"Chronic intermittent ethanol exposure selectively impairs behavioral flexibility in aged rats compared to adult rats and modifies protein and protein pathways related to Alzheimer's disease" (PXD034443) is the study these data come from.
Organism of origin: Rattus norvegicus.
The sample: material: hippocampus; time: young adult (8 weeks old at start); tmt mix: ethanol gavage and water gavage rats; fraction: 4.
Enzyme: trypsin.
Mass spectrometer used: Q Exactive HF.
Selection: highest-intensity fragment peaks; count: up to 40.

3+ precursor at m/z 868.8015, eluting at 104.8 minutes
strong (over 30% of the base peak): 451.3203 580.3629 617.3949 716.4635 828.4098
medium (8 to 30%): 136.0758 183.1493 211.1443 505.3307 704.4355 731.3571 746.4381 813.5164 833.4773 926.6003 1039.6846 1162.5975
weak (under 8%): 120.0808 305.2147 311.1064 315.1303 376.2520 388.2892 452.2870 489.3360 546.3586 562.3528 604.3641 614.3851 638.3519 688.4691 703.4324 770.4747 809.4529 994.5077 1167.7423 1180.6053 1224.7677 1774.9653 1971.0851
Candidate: [TMTpro]-AIGAVPLIQGEYM[Oxidation]IPC[Trioxidation]EK[TMTpro]
ID confidence: highly likely
Molecular formula: C103[13C]14H192N22[15N]4O35S2; Intensity explained: 80%; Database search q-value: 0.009; Order taken from the database: E11-I14
Peak assignments: 136.0758 -> immonium Y; 183.1493 -> internal PL-CO; 211.1443 -> internal PL; 305.2147 -> intact tag; 311.1064 -> internal YM[Oxidation]; 315.1303 -> internal QGE; 376.2520 -> b1; 451.3203 -> y1; 452.2870 -> internal PLIQ; 489.3360 -> b2; 546.3586 -> b3; 562.3528 -> y2-H2O; 580.3629 -> y2; 617.3949 -> b4; 638.3519 -> internal PLIQGE; 688.4691 -> a5; 716.4635 -> b5; 731.3571 -> y3; 813.5164 -> b6; 828.4098 -> y4; 926.6003 -> b7; 994.5077 -> y14²⁺; 1039.6846 -> b8; 1167.7423 -> b9; 1224.7677 -> b10